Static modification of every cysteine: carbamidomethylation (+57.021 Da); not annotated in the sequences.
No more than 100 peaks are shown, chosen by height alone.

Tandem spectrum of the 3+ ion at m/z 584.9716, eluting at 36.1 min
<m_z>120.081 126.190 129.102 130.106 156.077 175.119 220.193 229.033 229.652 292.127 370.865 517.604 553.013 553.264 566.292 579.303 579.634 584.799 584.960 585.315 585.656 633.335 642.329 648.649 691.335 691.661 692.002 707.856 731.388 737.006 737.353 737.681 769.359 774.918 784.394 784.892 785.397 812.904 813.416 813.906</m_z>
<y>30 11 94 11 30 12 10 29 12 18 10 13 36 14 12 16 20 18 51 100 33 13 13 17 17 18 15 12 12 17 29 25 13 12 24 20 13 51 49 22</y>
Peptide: KGPGDSTRPSKPGPVSW
ID confidence: good
Formula: C77H121N23O24; Calculated monoisotopic mass: 1751.8955 Da; Precursor error: -1.4 ppm; Share of listed intensity explained: 22%; Backbone bonds with an ion: 6 of 16; Protein match: Protein SCO1 homolog, mitochondrial (SCO1, O75880); Position in protein: 79-95; Order not shown by the fragments: P3-K11, P12-G13, P14-V15
Marked peaks:
y2 292.13
y6 642.33
y15++ 784.39
y16++ 812.90
b13++ 633.34
b15++ 731.39
b16++ 774.92
parent-NH3+++ 579.30
parent-NH3+++ M+1 579.63
y15++ M+1 784.89
y15++ M+2 785.40

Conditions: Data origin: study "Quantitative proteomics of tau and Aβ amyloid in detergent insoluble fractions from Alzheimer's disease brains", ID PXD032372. Source organism: Homo sapiens. Experimental condition: material: frontal cortex; clinical group: Alzheimer's disease. Protease used: Lys-N. Measured on Orbitrap Eclipse (HCD).